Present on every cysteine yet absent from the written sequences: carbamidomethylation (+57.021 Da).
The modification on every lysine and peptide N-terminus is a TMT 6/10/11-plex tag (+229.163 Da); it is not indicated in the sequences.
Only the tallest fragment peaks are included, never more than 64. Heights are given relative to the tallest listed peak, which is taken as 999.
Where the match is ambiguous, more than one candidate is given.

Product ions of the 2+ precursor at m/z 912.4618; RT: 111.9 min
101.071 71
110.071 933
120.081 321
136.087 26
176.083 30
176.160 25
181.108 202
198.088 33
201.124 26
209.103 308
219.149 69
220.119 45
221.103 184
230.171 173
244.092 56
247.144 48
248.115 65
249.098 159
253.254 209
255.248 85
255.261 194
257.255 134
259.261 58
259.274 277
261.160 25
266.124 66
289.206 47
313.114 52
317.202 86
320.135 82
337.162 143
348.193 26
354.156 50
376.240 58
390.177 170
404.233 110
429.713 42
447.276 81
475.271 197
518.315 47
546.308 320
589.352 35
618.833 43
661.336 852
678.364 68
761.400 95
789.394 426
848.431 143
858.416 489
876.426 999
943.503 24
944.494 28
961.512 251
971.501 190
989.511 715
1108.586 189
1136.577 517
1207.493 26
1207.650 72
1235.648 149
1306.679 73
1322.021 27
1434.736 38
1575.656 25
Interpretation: SSAADQSLFVAQHAY (secure, 99%)
PTMs: only the fixed ones; Precursor mass error: +2.1 ppm; Intensity explained: 81%; Bonds covered: 12 of 14; Protein match: Fructose-bisphosphate aldolase (MGAL_10B028849, A0A8B6BVI8); Protein's organism: Mytilus galloprovincialis; Stretches of unproven order: H13-Y15
Peaks accounted for:
101.071,imm. Q
110.071,imm. H
120.081,imm. F
181.108,HA-CO internal
201.124,SL internal
209.103,HA internal
219.149,FV-CO internal
230.171,whole tag
244.092,DQ internal
247.144,FV internal
261.160,LF internal
266.124,QH internal
289.206,a1
317.202,b1
337.162,AQH internal
348.193,SLF internal
376.240,a2
390.177,y3
404.233,b2
447.276,a3
475.271,b3
518.315,a4
546.308,b4
661.336,b5
761.400,a6
789.394,b6
848.431,a7
858.416,b7-H2O
876.426,b7
961.512,a8
971.501,b8-H2O
989.511,b8
1108.586,a9
1136.577,b9
1207.650,a10
1235.648,b10
1306.679,b11
1434.736,b12

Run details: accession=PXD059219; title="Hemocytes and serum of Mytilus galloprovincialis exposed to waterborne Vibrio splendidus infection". Derived from Mytilus galloprovincialis. Conditions of this sample: run type: fraction series; material: hemocytes; tmt mix: 5 control and 5 Vibrio splendidus infected pools; fraction: high pH fraction 4. Proteolytic enzyme: trypsin. What were the spectra measured on? LTQ Orbitrap Elite.